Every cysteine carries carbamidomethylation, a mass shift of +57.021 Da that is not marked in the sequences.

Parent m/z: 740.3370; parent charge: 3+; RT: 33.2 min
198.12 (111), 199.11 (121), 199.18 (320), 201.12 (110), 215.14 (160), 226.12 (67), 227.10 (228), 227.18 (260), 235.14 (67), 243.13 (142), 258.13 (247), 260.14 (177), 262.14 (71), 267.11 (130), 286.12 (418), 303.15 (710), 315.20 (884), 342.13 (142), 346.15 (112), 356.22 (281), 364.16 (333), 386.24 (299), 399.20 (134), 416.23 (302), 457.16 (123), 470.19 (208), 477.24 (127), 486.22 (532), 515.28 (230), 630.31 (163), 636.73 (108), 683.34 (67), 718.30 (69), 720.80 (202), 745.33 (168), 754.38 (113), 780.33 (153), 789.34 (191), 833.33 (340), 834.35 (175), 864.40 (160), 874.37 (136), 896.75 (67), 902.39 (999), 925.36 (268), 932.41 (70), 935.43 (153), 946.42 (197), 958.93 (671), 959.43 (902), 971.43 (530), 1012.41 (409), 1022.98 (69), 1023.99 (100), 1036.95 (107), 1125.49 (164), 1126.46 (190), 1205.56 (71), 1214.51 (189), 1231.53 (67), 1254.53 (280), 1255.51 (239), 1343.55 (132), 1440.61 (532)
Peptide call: [Carbamyl]-MKLPEHPEGGEPEDDEAPAK (confidence 0.99)
Mods: carbamylation on the N-terminus | Chemical formula: C93H143N25O36S | Calculated monoisotopic mass: 2217.9848 Da | Mass error: +2.0 ppm | Matched intensity: 66% | Cleavages seen: 15 of 19 | Organism: Homo sapiens | Neutral mass: 2217.989 Da | Residues the ladder does not order: P4-E5, G9-E11, P18-A19
Labelled peaks:
mz,ion
199.11,int PE-28
201.12,y2-17
227.10,int PE
267.11,int EH
286.12,b2-17
303.15,b2
315.20,y3
342.13,int PED
364.16,y7-18^2+
386.24,y4
399.20,b3-17
416.23,b3
457.16,int PEDD
470.19,int PEGGE
477.24,int LPEH
486.22,y9^2+
515.28,y5
630.31,y6
720.80,y14^2+
745.33,y7
780.33,y15-18^2+
789.34,y15^2+
874.37,y8
902.39,y17^2+
958.93,y18^2+
959.43,y18^2+ iso1
971.43,y9
1022.98,y19^2+
1036.95,b19^2+
1214.51,y12
1231.53,b11-17
1343.55,y13
1440.61,y14

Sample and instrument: Sample species: Homo sapiens. Conditions of this sample: strain: LoVo. The protease here was trypsin. Fragmentation technique: HCD.